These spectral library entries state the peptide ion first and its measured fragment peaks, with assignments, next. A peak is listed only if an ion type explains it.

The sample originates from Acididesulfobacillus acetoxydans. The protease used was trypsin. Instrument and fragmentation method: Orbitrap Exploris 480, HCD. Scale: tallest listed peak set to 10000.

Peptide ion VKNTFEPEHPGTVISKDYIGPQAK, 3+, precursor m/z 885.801
  110.072;740 "H immonium"
  120.082;545 "F immonium"
  129.103;10000 "y1-H2O+"
  147.115;442 "y1+"
  218.153;856 "y2+"
  228.173;2624 "b2+"
  283.143;407 "internal GPQ"
  342.215;1145 "b3+"
  355.200;428 "internal PGTV"
  364.165;712 "internal PEH"
  443.265;1804 "b4+"
  500.290;2035 "y5+"
  590.336;605 "b5+"
  613.370;771 "y6+"
  669.331;813 "b12++"
  701.367;714 "b6-H2O+"
  719.372;1920 "b6+"
  775.408;510 "b14++"
  776.430;1232 "y7+"
  787.434;3432 "y15++"
  810.081;541 "y22+++"
  847.437;1023 "y16-NH3++"
  852.779;1578 "y23+++"
  874.460;931 "b16-NH3++"
  879.805;902 "precursor-H2O+++"
  880.139;2547 "precursor-NH3+++"
  891.459;1208 "y8+"
  960.485;667 "y18-NH3++"
  969.015;5986 "y18++"
  1019.556;679 "y9+"
  1024.534;876 "y19-H2O++"
  1025.032;1491 "y19-NH3++"
  1033.534;1287 "y19++"
  1034.042;2395 "y19++ isotope"
  1082.535;1653 "b9+"
  1098.574;573 "b20-NH3++"
  1106.586;1558 "y10+"
  1107.069;2506 "b20++"
  1107.576;3870 "b20++ isotope"
  1157.612;2265 "y21++"
  1206.111;1146 "y22-NH3++"
  1214.617;5355 "y22++"
  1219.675;1346 "y11+"
  1573.858;1724 "y15+"
Posterior probability: 0.99

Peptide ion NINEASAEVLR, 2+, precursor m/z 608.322
  102.056;1201 "E immonium"
  175.120;3519 "y1+"
  200.141;8403 "a2+"
  228.136;2290 "b2+"
  288.205;883 "y2+"
  342.180;1210 "b3+"
  674.382;2678 "y6+"
  745.422;3162 "y7+"
  811.354;3091 "b8-H2O+"
  874.463;2539 "y8+"
  988.507;10000 "y9+"
Posterior probability: 0.99

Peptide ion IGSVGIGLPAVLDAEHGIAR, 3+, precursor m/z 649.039
  110.072;1353 "H immonium"
  143.119;2179 "a2+"
  171.114;2524 "b2+"
  175.120;1746 "y1+"
  228.135;1929 "internal GIG"
  240.136;2537 "b3-H2O+"
  258.147;2042 "b3+"
  268.165;1088 "internal GLP"
  339.207;1031 "b4-H2O+"
  396.227;1379 "b5-H2O+"
  553.323;989 "y5+"
  615.842;1076 "y12-H2O++"
  624.841;10000 "y12++"
  709.898;1555 "y14++"
  753.403;2079 "y7+"
  868.435;3435 "y8+"
  981.516;2998 "y9+"
  1080.596;1250 "y10+"
  1248.672;7231 "y12+"
Posterior probability: 0.99